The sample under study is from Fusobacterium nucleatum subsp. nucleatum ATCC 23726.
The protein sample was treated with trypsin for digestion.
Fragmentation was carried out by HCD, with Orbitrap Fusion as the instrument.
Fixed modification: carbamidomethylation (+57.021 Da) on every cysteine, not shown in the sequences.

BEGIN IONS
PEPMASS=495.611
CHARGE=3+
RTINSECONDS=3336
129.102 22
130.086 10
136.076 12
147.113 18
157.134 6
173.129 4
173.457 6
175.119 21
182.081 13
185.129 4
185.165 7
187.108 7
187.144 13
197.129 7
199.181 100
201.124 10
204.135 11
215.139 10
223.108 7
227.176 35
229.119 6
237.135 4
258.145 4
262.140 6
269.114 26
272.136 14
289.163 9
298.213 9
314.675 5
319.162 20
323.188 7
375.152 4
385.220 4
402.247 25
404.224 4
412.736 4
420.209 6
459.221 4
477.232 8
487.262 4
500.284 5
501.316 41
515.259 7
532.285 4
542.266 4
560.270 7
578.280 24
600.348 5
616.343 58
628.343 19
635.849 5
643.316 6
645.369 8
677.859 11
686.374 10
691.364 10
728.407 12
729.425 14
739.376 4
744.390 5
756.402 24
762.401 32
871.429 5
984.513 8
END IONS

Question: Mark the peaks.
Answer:
175.119,y(1) +R
289.163,y(2) +N
402.247,y(3) +I
501.316,y(4) +V
616.343,y(5) +D
729.425,y(6) +L
635.849,y(10)^2
686.374,y(11)^2 +T
215.139,b(2) +LT
500.284,b(4) +RE
628.343,b(5) +Q
314.675,b(5)^2
756.402,b(6) +Q
984.513,b(8) +LD
272.136,y(2)-NH3
385.220,y(3)-NH3
677.859,y(11)-NH3^2
197.129,b(2)-H2O
739.376,b(6)-NH3
187.144,a(2)
600.348,a(5)
728.407,a(6)
515.259,int TREQ
542.266,int REQQ

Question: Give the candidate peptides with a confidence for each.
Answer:
1. LTREQQLDVINR - 99%